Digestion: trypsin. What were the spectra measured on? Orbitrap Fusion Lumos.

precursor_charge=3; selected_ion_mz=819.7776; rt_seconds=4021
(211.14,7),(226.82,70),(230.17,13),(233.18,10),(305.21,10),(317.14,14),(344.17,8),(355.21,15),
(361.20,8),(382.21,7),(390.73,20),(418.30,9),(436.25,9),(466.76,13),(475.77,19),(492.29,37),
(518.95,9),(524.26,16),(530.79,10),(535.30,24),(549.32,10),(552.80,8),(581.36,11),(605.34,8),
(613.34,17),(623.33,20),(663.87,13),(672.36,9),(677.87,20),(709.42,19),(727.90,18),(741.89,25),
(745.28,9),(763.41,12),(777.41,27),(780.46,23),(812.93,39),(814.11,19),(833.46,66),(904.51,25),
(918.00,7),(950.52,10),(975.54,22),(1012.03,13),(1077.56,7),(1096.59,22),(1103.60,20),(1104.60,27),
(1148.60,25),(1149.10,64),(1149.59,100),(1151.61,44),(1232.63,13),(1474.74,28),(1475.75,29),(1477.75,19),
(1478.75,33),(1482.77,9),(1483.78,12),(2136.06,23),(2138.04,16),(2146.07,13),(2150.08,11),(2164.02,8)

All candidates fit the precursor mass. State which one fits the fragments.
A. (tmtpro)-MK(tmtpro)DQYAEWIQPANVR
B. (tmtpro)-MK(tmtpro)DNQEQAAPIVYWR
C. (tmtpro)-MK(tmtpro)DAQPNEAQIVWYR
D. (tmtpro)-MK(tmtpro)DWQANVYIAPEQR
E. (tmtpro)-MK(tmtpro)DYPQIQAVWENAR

Candidate B, (tmtpro)-MK(tmtpro)DNQEQAAPIVYWR. Matched b and y ions per candidate: 3 for A, 18 for B, 6 for C, 5 for D and 3 for E.

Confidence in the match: 99%
Peak annotations: 361.20 is y2, 524.26 is y3, 623.33 is y4, 833.46 is y6, 904.51 is y7, 975.54 is y8, 1103.60 is y9, 1232.63 is y10, 1474.74 is y12, 436.25 is b1, 492.29 is b3++, 549.32 is b4++, 613.34 is b5++, 677.87 is b6++, 741.89 is b7++, 777.41 is b8++, 812.93 is b9++, 918.00 is b11++, 344.17 is y2-NH3, 814.11 is precursor-NH3+++, 305.21 is intact tag, 1104.60 is y9 iso1, 1475.75 is y12 iso1